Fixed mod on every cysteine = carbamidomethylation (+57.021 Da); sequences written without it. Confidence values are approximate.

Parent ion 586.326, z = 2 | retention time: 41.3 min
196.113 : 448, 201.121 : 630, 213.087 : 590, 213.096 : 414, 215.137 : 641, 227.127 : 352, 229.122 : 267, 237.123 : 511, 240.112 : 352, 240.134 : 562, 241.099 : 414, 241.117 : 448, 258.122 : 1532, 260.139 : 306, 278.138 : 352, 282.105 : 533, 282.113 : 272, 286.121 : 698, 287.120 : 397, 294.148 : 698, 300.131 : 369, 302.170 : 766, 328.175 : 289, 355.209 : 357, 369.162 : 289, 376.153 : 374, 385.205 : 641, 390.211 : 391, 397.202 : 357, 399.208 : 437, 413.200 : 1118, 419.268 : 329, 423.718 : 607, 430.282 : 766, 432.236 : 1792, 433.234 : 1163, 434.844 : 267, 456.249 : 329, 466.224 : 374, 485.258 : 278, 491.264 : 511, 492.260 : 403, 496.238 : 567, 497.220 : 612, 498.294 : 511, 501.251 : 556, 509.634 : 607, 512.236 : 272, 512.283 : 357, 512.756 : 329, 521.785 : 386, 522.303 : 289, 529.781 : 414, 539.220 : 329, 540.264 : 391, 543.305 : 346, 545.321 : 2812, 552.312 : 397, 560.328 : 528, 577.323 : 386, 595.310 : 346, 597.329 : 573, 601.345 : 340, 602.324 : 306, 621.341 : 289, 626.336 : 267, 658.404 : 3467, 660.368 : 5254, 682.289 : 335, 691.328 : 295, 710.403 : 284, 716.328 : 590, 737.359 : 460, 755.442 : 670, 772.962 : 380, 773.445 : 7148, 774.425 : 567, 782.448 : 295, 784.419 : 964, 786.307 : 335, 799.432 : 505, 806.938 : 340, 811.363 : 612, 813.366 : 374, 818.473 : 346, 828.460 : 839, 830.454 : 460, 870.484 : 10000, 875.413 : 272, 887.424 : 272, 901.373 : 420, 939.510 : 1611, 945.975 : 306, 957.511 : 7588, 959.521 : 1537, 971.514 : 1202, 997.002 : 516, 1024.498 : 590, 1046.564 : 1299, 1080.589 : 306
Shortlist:
- TLSPDLLAWR, probability 99%
Theoretical neutral mass: 1170.6397 Da | Source protein: EcsC family protein (CCNA_01786, A0A0H3CAB3) | Protein positions: 2-11 | Observed mass: 1170.637 Da
Peak annotations:
- 870.484: y7
- 957.511: y8
- 773.445: y6
- 658.404: y5
- 545.321: y4
- 432.236: y3
- 939.510: y8-18
- 258.122: int AW
- 413.200: int LSPD
- 302.170: b3
- 215.137: b2
- 213.087: int PD
- 496.238: b5-18
- 577.323: p-18(2+)

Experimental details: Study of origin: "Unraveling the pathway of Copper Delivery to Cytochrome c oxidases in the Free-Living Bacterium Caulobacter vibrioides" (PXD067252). Species of origin: Caulobacter vibrioides NA1000. Conditions of this sample: strain: NA1000; material: whole cells. Enzyme: trypsin. The experiment used timsTOF Pro as its mass spectrometer.